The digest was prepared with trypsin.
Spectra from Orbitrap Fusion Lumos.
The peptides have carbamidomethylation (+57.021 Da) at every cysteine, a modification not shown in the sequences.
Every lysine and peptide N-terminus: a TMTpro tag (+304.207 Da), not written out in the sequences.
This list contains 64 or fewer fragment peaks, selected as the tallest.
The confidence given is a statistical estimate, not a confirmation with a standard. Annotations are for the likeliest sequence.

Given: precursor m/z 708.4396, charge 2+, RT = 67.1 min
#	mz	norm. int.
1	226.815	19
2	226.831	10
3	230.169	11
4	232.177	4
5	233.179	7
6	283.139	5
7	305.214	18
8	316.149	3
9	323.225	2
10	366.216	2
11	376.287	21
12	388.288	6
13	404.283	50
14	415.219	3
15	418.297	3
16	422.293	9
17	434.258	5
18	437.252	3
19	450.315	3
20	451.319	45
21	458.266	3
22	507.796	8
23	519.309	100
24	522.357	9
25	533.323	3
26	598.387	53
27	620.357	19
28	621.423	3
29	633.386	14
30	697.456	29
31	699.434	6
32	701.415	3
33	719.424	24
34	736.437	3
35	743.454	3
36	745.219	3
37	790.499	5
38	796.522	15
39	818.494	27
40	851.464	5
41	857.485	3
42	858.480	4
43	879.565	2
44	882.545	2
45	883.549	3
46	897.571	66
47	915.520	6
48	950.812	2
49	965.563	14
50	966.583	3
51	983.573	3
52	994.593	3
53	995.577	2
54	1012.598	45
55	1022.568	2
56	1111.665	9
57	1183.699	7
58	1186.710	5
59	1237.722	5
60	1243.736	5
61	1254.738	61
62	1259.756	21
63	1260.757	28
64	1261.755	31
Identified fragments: 451.319 -> y1, 598.387 -> y2, 697.456 -> y3, 796.522 -> y4, 897.571 -> y5, 1012.598 -> y6, 404.283 -> b1, 519.309 -> b2, 620.357 -> b3, 719.424 -> b4, 818.494 -> b5, 965.563 -> b6, 879.565 -> y5-H2O, 994.593 -> y6-H2O, 995.577 -> y6-NH3, 701.415 -> b4-H2O, 376.287 -> a1, 790.499 -> a5, 699.434 -> parent-H2O^2, 316.149 -> int. N(deam)TV, 415.219 -> int. N(deam)TVV, 305.214 -> intact tag
Plausible peptides:
#1 VN(deam)TVVFK [99%]
Mods: deamidation on N2
Formula: C54[13C]14H112N10[15N]4O17
Bonds covered: 6 of 6
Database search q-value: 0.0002
Species: Bdellovibrio bacteriovorus
Precursor neutral mass: 1414.865 Da
Stretches of unproven order: none